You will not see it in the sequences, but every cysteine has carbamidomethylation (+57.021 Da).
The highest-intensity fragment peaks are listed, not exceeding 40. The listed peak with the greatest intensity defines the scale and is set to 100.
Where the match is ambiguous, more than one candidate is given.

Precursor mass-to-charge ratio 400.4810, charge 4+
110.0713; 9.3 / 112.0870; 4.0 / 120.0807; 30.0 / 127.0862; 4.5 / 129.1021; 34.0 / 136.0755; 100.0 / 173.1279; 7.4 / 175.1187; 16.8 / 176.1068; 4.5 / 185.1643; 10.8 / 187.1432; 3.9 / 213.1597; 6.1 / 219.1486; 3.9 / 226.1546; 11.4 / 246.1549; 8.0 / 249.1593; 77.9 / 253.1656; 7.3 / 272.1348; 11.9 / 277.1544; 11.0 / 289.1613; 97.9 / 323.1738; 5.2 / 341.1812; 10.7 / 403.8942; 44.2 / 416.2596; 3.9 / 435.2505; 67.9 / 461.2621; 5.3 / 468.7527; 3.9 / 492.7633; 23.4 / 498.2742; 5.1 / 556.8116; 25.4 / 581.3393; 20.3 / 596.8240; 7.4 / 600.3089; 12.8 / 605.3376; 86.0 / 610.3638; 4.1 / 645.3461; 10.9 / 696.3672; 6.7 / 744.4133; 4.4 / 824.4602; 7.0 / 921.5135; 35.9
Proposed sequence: LYIPKDLRPVDNR (high)
Chemical formula: C72H119N21O20; Mass error: +0.5 ppm; Bond coverage: 8 of 12
Explained peaks: Imm-R-NH3 (112.0870), Imm-Y (136.0755), y1 (175.1187), internal PK (226.1546), a2 (249.1593), y2-NH3 (272.1348), b2 (277.1544), y2 (289.1613), internal PKD (341.1812), y10 3+ (403.8942), y7 2+ (435.2505), y8 2+ (492.7633), y9 2+ (556.8116), y10-NH3 2+ (596.8240), y5 (600.3089), y10 2+ (605.3376), internal PKDLR (610.3638)

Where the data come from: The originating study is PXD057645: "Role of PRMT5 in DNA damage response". The material is from Homo sapiens. Conditions of this sample: treatment: untreated. The peptides come from proteins digested with trypsin. Instrument: Orbitrap Exploris 240; fragmentation: HCD.